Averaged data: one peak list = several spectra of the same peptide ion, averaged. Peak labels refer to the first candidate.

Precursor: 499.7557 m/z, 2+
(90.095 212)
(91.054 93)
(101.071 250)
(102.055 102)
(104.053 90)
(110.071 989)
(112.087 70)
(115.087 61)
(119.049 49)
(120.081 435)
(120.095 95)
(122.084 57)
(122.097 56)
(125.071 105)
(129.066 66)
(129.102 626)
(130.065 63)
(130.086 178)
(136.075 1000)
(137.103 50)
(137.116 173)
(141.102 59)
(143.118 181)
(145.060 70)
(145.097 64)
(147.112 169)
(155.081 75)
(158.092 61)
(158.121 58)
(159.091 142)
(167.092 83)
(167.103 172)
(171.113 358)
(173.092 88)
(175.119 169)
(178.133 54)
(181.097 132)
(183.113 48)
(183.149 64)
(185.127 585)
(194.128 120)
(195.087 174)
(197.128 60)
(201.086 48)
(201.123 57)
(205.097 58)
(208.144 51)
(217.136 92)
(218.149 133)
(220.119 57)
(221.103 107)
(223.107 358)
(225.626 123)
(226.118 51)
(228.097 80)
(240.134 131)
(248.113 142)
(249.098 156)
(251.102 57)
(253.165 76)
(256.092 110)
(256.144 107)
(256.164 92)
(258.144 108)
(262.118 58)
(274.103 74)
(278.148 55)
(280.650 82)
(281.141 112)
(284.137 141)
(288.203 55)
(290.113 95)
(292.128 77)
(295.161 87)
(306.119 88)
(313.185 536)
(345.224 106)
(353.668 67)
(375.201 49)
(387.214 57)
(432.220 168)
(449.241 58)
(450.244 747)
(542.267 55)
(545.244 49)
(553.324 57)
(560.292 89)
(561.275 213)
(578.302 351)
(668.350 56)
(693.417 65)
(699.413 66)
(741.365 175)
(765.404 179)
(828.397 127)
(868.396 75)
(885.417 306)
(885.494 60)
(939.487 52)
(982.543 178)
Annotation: y1 +R[Label:13C(6)15N(4)] 185.127 | y2 +A 256.164 | y3 +G 313.185 | y4 +H 450.244 | y4²⁺ 225.626 | y5 +Q 578.302 | y6 +Y 741.365 | y7 +S 828.397 | y8 +G 885.417 | b2 +LG 171.113 | b3 +S 258.144 | y5-NH3 561.275 | y5-NH3²⁺ 281.141 | y8-NH3 868.396 | b3-H2O 240.134 | a2 143.118 | internal-GA 129.066 | internal-GS 145.060 | internal-HG-CO 167.092 | internal-HG 195.087 | internal-SY-CO 223.107 | internal-SY 251.102 | internal-YQ 292.128 | imm Q 101.071 | imm H 110.071 | imm Y 136.075
Likeliest peptide: LGSYQHGAR[Label:13C(6)15N(4)]
Confidence: confident, 99%
Elemental formula: C36[13C]6H65N11[15N]4O13; Matched intensity: 49%; Bond coverage: 8 of 8; Residues the ladder does not order: none

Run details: Sample source (organism): Escherichia coli. Precursors were fragmented using HCD.